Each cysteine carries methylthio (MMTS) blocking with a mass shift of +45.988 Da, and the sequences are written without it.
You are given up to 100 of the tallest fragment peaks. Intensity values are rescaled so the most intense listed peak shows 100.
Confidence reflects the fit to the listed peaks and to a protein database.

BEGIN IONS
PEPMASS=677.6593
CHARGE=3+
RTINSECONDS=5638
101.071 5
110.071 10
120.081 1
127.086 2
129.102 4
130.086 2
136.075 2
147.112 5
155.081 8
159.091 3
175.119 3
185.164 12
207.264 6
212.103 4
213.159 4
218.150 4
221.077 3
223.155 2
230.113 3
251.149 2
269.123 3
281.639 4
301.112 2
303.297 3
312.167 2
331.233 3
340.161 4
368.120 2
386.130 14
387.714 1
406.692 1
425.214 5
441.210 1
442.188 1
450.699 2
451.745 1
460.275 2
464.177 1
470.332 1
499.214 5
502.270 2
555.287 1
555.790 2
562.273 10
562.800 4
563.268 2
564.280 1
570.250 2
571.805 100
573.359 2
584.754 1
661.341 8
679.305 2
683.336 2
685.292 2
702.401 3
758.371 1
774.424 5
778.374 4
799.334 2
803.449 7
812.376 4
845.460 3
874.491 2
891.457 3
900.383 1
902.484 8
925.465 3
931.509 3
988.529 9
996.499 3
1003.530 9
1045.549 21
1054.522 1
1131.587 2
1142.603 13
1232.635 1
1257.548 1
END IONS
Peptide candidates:
  CVHIWNTQTGALVHSYR (99%)
Chemical formula: C89H135N27O24S2
Monoisotopic mass: 2029.9615 Da
Error: -2.7 ppm
Intensity explained: 30%
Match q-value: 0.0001
From protein: F-box-like/WD repeat-containing protein TBL1XR1 (Tbl1xr1, Q8BHJ5)
Protein positions: 465-481
Protein's organism: Mus musculus
Neutral mass: 2029.956 Da
Residues whose order the peaks leave open: C1-H3, S15-Y16
Ions assigned: Imm-Q = 101.071; Imm-H = 110.071; Imm-Y = 136.075; Imm-W = 159.091; y1 = 175.119; internal-TGA-H2O = 212.103; a2 = 221.077; internal-TGA = 230.113; y4++ = 281.639; b3-H2O = 368.120; b3 = 386.130; y6++ = 387.714; y3 = 425.214; b7++ = 450.699; y8++ = 451.745; b4 = 499.214; y9++ = 502.270; y4 = 562.273; b10-H2O++ = 584.754; y5 = 661.341; b5 = 685.292; y13-NH3++ = 758.371; y6 = 774.424; b6 = 799.334; y7 = 845.460; b7 = 900.383; y8 = 902.484; y9 = 1003.530; y10 = 1131.587; y11 = 1232.635; b11 = 1257.548

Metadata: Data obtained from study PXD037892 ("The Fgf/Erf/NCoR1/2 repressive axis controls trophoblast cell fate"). The sample derives from Mus musculus. Experimental condition: strain: TSGFP trophoblast stem cell line; material: trophoblast stem cells; genotype: Tbl1x-3xFlag overexpression; treatment: PD0325901; dose: 3 µM; extract: anti-FLAG co-immunoprecipitation of nuclear extract, on-bead digest; method: Q Exactive HF. Protein digestion was performed with trypsin. MS2 fragmentation method: HCD.